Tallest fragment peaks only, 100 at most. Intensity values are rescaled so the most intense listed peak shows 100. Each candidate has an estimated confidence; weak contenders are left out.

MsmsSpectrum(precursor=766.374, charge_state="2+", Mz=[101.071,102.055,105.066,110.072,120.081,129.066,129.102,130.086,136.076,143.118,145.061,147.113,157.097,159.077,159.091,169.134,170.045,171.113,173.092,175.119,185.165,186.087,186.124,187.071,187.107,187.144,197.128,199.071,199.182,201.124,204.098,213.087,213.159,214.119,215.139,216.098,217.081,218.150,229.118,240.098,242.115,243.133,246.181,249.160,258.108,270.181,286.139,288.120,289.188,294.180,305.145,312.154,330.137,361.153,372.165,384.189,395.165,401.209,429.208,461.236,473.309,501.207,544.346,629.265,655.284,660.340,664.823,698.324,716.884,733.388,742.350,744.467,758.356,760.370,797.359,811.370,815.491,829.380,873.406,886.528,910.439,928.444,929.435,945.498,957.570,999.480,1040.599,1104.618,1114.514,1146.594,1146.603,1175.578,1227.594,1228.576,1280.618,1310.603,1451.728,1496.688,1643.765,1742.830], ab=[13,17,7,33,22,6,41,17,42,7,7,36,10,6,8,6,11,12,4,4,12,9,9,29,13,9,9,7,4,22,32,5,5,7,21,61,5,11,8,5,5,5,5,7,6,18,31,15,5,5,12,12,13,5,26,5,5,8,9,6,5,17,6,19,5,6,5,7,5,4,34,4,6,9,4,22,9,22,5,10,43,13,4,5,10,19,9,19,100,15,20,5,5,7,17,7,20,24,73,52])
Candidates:
- AYHEQLSVADITNA, probability 0.99
Chemical formula: C66H102N18O24 | Share of listed intensity explained: 40% | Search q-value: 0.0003 | Cleavage: one end was not made by the enzyme
Peak identities:
204.10 → y2 +NA
305.15 → y3 +T
372.17 → b3 +AYH
501.21 → b4 +E
629.27 → b5 +Q
742.35 → b6 +L
829.38 → b7 +S
928.44 → b8 +V
999.48 → b9 +A
1114.51 → b10 +D
1227.59 → b11 +I
664.82 → b12++ +T
186.09 → y2-H2O
187.07 → y2-NH3
288.12 → y3-NH3
1280.62 → y12-NH3
811.37 → b7-H2O
910.44 → b8-H2O
286.14 → VAD internal
395.17 → HEQ internal
101.07 → imm(Q)
102.06 → imm(E)
110.07 → imm(H)
136.08 → imm(Y)

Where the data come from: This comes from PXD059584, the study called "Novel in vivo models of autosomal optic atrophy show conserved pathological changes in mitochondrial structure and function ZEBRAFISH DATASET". organism=Danio rerio. Peptides were produced with trypsin as the protease. The spectra were recorded on Q Exactive. Processing: isotope clusters collapsed and converted to charge 1; other peaks left as measured.